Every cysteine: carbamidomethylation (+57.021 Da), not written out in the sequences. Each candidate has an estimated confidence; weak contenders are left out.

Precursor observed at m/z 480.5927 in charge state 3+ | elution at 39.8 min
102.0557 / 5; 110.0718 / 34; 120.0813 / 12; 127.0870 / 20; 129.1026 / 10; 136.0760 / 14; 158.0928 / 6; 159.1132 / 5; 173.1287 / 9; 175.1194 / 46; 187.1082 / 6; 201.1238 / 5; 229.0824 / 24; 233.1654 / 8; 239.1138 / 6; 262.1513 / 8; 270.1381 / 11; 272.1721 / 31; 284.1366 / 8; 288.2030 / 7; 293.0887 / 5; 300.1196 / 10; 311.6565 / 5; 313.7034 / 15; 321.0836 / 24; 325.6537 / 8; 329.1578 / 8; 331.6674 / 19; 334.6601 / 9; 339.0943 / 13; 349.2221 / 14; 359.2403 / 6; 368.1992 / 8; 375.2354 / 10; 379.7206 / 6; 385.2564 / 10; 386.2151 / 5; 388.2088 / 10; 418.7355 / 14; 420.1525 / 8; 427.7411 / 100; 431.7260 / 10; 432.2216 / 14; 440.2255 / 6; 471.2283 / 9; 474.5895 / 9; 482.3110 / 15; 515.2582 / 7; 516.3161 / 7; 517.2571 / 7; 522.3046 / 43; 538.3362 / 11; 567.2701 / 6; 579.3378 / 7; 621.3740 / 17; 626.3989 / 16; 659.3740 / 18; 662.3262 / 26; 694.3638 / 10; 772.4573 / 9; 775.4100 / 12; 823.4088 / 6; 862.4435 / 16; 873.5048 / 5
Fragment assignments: 175.1194 y1, 516.3161 y4, 659.3740 y5, 772.4573 y6, 873.5048 y7, 329.1578 b3, 567.2701 b5, 284.1366 b5++, 334.6601 b6++, 158.0928 y1-NH3, 325.6537 b6-H2O++, 474.5895 parent-H2O+++, 102.0557 E immonium, 110.0718 H immonium
Interpretation: RGDTHTIE(me)VLER [fairly high]
Chemical formula: C60H102N20O21 | Calculated mass: 1438.7528 Da | Error: +2.4 ppm | Matched intensity: 21% | Cleavages seen: 6 of 11 | Source protein: DNA topoisomerase I (HNP87_001075, A0A2L1CAL8) | Residues: 128-139 | Taxon: Methanococcus maripaludis

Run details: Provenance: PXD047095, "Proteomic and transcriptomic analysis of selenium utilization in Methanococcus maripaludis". The origin of the sample is Methanococcus maripaludis. Recorded for this sample: strain: JJ (DSM 2067); genome: CP026606; material: cells; medium: McSe medium. The protein sample was treated with trypsin for digestion. Instrument and fragmentation method: Q Exactive, HCD.